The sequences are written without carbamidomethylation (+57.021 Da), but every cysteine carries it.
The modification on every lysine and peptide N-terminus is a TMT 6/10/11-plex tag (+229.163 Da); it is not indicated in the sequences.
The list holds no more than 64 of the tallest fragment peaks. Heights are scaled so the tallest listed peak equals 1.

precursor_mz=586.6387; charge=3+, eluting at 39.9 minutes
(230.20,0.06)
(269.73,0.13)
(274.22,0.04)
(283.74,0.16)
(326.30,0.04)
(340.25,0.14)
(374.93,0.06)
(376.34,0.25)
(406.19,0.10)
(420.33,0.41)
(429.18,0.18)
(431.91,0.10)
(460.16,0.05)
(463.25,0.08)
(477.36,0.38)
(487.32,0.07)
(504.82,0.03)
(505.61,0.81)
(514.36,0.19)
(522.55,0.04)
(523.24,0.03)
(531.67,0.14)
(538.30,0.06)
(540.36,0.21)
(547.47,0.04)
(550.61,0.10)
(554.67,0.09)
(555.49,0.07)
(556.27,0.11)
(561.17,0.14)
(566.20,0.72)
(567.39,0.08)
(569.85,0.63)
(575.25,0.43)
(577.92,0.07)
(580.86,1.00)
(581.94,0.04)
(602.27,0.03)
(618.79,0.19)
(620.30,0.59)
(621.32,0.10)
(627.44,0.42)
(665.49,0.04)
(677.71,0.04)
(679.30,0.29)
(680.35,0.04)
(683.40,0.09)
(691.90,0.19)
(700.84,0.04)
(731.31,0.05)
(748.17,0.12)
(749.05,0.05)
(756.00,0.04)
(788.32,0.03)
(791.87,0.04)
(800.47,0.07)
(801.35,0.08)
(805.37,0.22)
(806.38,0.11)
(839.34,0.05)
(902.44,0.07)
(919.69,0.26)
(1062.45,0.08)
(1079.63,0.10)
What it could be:
- QAHICNGQDEK [high, 99%]
Mods: only the fixed ones
Error: +0.6 ppm
Matched intensity: 74%
Bonds covered: 10 of 10
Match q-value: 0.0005
Neutral mass: 1756.894 Da
Termini: one end was not made by the enzyme
Order not fixed by the main ion series: none
Annotated peaks: b3++ at 283.74, b4++ at 340.25, y1 at 376.34, b5++ at 420.33, b2 at 429.18, y6++ at 460.16, b6++ at 477.36, y2-H2O at 487.32, b7++ at 505.61, a3 at 538.30, y7++ at 540.36, b3 at 566.20, b3 iso1 at 567.39, b8++ at 569.85, p-H2O+++ at 580.86, y3-H2O at 602.27, b9-NH3++ or b9-H2O++ at 618.79, y3 at 620.30, y3 iso1 at 621.32, b9++ at 627.44, y9++ at 665.49, b4 at 679.30, b4 iso1 at 680.35, b10++ or y10-H2O++ at 691.90, y10++ at 700.84, y4-NH3 at 731.31, y4 at 748.17, y4 iso1 at 749.05, y5-NH3 at 788.32, y5 at 805.37, y5 iso1 at 806.38, b5 at 839.34, y6-NH3 at 902.44, y7-NH3 at 1062.45, y7 at 1079.63

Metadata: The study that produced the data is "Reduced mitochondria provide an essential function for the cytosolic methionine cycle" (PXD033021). Species of origin: Paratrimastix pyriformis. Sample details: material: cells; tmt channels: differential centrifugation subcellular fractions (LOPIT). The protease used was trypsin. These are CID spectra acquired on Orbitrap Fusion. MS2 resolution: low (0.5 m/z tolerance).